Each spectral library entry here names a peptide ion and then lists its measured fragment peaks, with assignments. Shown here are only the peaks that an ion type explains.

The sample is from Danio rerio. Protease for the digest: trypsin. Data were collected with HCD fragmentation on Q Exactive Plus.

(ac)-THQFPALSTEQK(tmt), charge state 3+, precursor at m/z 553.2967
(101.071,8%) <imm Q>
(102.055,9%) <imm E>
(110.071,32%) <imm H>
(116.070,5%) <a1>
(120.081,8%) <imm F>
(141.102,4%) <int(PA-28)>
(169.096,10%) <int(PA)>
(203.101,8%) <int(TE-28)>
(213.087,5%) <int(TE-18)>
(230.169,47%) <intact tag>
(231.096,8%) <int(TE)>
(245.128,4%) <int(FP)>
(263.113,9%) <b2-18>
(266.124,4%) <int(HQ)>
(281.123,13%) <b2>
(327.154,12%) <b5^2>
(376.274,78%) <y1>
(409.181,61%) <b3>
(486.323,5%) <y2-18>
(487.306,31%) <y2-17>
(504.332,73%) <y2>
(528.254,9%) <a4>
(538.238,6%) <b4-18>
(556.249,100%) <b4>
(615.364,11%) <y3-18>
(633.375,23%) <y3>
(653.304,8%) <b5>
(724.337,55%) <b6>
(734.421,12%) <y4>
(821.454,16%) <y5>
(837.417,6%) <b7>
(906.441,7%) <b8-18>
ID confidence: confident, 99%

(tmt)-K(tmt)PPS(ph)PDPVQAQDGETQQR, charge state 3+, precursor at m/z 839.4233
(101.071,2%) <imm Q>
(175.118,8%) <y1>
(230.169,18%) <intact tag>
(286.150,2%) <y2-17>
(294.217,10%) <b1^2>
(303.177,2%) <y2>
(325.186,3%) <int(PVQ)>
(342.743,5%) <b2^2>
(362.110,2%) <int(PPS(ph))>
(425.779,100%) <b4-98^2>
(431.234,2%) <y3>
(474.308,2%) <b5-98^2>
(474.768,2%) <b4^2>
(531.819,94%) <b6-98^2>
(532.281,7%) <y4>
(559.431,5%) <a1>
(574.189,9%) <int(PPS(ph)PD)>
(580.347,3%) <b7-98^2>
(580.807,63%) <b6^2>
(587.426,39%) <b1>
(629.879,12%) <b8-98^2>
(693.908,11%) <b9-98^2>
(718.345,45%) <y6>
(729.427,5%) <b10-98^2>
(742.895,3%) <b9^2>
(778.416,2%) <b10^2>
(793.463,3%) <b11-98^2>
(806.761,64%) <precursor-98^3>
(816.338,2%) <y7-17>
(833.367,17%) <y7>
(833.746,5%) <precursor-17^3>
(842.449,2%) <b11^2>
(850.551,7%) <b4-98>
(850.969,6%) <b12-98^2>
(899.956,3%) <b12^2>
(916.423,2%) <y17-98^2>
(944.408,3%) <y8-17>
(961.429,10%) <y8>
(965.417,4%) <y17^2>
(1032.466,14%) <y9>
(1062.633,4%) <b6-98>
(1143.502,5%) <y10-17>
(1160.518,12%) <y10>
(1259.587,2%) <y11>
(1338.636,3%) <y12-18>
(1339.627,4%) <y12-17>
(1356.646,52%) <y12>
(1568.725,11%) <y14>
ID confidence: confident, 99%